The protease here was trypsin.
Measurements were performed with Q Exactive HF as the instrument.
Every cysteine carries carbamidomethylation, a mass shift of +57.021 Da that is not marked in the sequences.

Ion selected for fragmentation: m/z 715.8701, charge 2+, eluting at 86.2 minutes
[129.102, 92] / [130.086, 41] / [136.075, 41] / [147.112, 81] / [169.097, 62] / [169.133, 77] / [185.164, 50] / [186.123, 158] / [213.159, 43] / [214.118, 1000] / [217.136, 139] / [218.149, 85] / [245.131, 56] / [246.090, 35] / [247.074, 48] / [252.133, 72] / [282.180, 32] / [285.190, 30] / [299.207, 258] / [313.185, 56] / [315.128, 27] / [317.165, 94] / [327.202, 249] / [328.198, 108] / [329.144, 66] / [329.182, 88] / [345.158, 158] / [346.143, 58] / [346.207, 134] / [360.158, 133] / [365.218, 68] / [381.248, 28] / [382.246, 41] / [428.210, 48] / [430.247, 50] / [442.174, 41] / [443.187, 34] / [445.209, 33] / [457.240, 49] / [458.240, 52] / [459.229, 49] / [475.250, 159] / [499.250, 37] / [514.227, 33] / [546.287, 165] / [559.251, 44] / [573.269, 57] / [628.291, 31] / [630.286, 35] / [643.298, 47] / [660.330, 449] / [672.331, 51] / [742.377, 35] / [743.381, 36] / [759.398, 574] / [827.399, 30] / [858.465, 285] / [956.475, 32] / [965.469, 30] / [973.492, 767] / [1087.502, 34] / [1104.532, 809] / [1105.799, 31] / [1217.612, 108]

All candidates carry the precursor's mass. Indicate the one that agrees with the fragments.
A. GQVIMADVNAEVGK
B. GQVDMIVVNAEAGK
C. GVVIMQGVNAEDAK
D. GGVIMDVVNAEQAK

Chosen: D (GGVIMDVVNAEQAK). Matched b and y ions stand at 1 for A, 4 for B, 2 for C and 16 for D.

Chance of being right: 0.99
Assignments: 129.102 -> y1-H2O | 130.086 -> y1-NH3 | 147.112 -> y1 | 185.164 -> int. VI-CO | 186.123 -> a3 | 213.159 -> int. VI | 214.118 -> b3 | 217.136 -> int. IM-CO | 218.149 -> y2 | 245.131 -> int. IM | 247.074 -> int. MD | 299.207 -> a4 | 313.185 -> int. VVN | 315.128 -> int. NAE | 327.202 -> b4 | 328.198 -> y3-H2O | 329.144 -> int. AEQ | 329.182 -> y3-NH3 | 346.143 -> int. MDV | 346.207 -> y3 | 360.158 -> int. IMD | 428.210 -> int. DVVN | 430.247 -> a5 | 443.187 -> int. NAEQ | 445.209 -> int. MDVV | 457.240 -> y4-H2O | 458.240 -> b5 | 459.229 -> int. VIMD | 475.250 -> y4 | 546.287 -> y5 | 573.269 -> b6 | 643.298 -> y6-NH3 | 660.330 -> y6 | 672.331 -> b7 | 742.377 -> y7-NH3 | 759.398 -> y7 | 858.465 -> y8 | 973.492 -> y9 | 1087.502 -> y10-NH3 | 1104.532 -> y10 | 1217.612 -> y11